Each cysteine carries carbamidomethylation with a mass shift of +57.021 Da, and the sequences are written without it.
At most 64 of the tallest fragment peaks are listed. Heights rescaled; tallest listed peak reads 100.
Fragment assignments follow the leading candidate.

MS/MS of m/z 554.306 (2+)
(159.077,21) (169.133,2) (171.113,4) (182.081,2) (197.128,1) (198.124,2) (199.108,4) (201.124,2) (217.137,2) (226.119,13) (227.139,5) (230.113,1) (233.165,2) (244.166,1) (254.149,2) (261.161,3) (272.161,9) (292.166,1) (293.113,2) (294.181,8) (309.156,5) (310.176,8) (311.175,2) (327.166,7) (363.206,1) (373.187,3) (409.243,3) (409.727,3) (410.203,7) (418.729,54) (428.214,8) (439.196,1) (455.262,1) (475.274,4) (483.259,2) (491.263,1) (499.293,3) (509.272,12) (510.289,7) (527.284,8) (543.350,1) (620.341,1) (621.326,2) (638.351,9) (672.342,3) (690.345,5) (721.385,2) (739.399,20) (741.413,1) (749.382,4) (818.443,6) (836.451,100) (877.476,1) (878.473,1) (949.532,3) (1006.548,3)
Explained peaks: 159.077: b_2; 171.113: GL internal; 199.108: PT internal; 201.124: TV internal; 230.113: TQ internal; 244.166: a_3; 254.149: b_3-H2O; 272.161: b_3; 292.166: y_2-H2O; 309.156: PTQ-H2O internal; 310.176: y_2; 327.166: PTQ internal; 409.243: y_3; 409.727: y_7-H2O^2; 418.729: y_7^2; 428.214: PTQT internal; 475.274: y_8^2; 510.289: y_4; 527.284: PTQTV internal; 620.341: y_5-H2O; 621.326: y_5-NH3; 638.351: y_5; 690.345: PTQTVY internal; 721.385: y_6-H2O; 739.399: y_6; 818.443: y_7-H2O; 836.451: y_7; 949.532: y_8; 1006.548: y_9
Best candidate: TGLPTQTVYK
Conf.: very strong
Intensity explained: 78% | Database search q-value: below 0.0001 | Organism: Aquifex aeolicus | Precursor neutral mass: 1106.597 Da | Order not fixed by the main ion series: Y9-K10

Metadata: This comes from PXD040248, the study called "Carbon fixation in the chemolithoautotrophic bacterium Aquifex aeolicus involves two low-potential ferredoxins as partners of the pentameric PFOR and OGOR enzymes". The specimen is from Aquifex aeolicus. Sample conditions: strain: VF5; material: cells; medium: SME mineral medium with thiosulfate under H2/CO2; time: late exponential phase; extract: total protein extract (5% SDS), S-Trap digestion. Proteins were cut into peptides with trypsin. Acquisition details: instrument Q Exactive, fragmentation HCD.